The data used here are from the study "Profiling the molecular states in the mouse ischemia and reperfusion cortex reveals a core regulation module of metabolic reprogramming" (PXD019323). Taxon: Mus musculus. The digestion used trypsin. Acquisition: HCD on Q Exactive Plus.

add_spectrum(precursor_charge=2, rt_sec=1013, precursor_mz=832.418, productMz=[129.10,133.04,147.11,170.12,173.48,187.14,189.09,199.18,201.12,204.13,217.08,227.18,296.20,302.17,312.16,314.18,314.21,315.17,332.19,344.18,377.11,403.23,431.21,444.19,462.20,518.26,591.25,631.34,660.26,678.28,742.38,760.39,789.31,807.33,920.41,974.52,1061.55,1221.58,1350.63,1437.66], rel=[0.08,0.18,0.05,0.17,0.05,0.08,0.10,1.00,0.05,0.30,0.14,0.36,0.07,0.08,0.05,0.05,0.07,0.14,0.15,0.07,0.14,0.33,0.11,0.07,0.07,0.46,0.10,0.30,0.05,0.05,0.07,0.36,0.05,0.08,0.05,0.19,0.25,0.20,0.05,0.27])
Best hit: IISEC(+57.02)SK(+86.04)EIDAQGK
Reliability: probable, 90%
Mods: carbamidomethylation on C5 and hydroxyisobutyrylation on K7
Calculated mass: 1662.8135 Da
Bond coverage: 12 of 13
Neutral mass: 1662.821 Da
Order not shown by the fragments: none
Ion assignments: y1 = 147.11, y2 = 204.13, y3 = 332.19, y4 = 403.23, y5 = 518.26, y6 = 631.34, y7 = 760.39, y8 = 974.52, y9 = 1061.55, y10 = 1221.58, y11 = 1350.63, y12 = 1437.66, b2 = 227.18, b3 = 314.21, y1-H2O = 129.10, y3-NH3 = 315.17, y7-H2O = 742.38, b3-H2O = 296.20, a2 = 199.18, int SE-CO = 189.09, int IS = 201.12, int SE = 217.08, int SK(+86.04) = 302.17, int K(+86.04)E = 344.18, int SEC(+57.02) = 377.11, int SK(+86.04)E = 431.21, int C(+57.02)SK(+86.04)-H2O = 444.19, int C(+57.02)SK(+86.04) = 462.20, int EC(+57.02)SK(+86.04) = 591.25, immonium C(cam) = 133.04